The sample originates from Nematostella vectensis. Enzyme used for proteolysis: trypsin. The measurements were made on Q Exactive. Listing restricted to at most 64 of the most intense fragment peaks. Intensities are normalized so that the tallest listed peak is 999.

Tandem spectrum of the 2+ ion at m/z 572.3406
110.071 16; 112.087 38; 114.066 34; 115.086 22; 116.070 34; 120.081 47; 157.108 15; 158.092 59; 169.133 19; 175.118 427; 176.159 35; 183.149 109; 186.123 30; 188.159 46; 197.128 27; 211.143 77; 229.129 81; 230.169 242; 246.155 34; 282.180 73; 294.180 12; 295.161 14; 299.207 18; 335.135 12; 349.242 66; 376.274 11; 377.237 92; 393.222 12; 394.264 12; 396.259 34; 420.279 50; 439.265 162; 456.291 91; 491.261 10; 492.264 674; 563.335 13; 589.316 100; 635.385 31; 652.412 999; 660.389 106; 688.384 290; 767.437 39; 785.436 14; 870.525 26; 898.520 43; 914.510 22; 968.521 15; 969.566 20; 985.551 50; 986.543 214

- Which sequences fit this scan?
  (+229.16)-FDPVPIAR
Assignment confidence: 0.99

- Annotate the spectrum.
  175.118 [y1]; 246.155 [y2]; 456.291 [y4]; 652.412 [y6]; 767.437 [y7]; 377.237 [b1]; 492.264 [b2]; 589.316 [b3]; 688.384 [b4]; 785.436 [b5]; 898.520 [b6]; 969.566 [b7]; 157.108 [y1-H2O]; 158.092 [y1-NH3]; 229.129 [y2-NH3]; 439.265 [y4-NH3]; 635.385 [y6-NH3]; 349.242 [a1]; 660.389 [a4]; 870.525 [a6]; 563.335 [precursor-H2O 2+]; 169.133 [int(PV-CO)]; 183.149 [int(PI-CO)]; 197.128 [int(PV)]; 211.143 [int(PI)]; 282.180 [int(PIA)]; 294.180 [int(PVP)]; 112.087 [R-NH3 immonium]; 120.081 [F immonium]; 230.169 [cleaved tag]

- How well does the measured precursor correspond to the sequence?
  +1.4 ppm, based on a calculated m/z of 572.3398.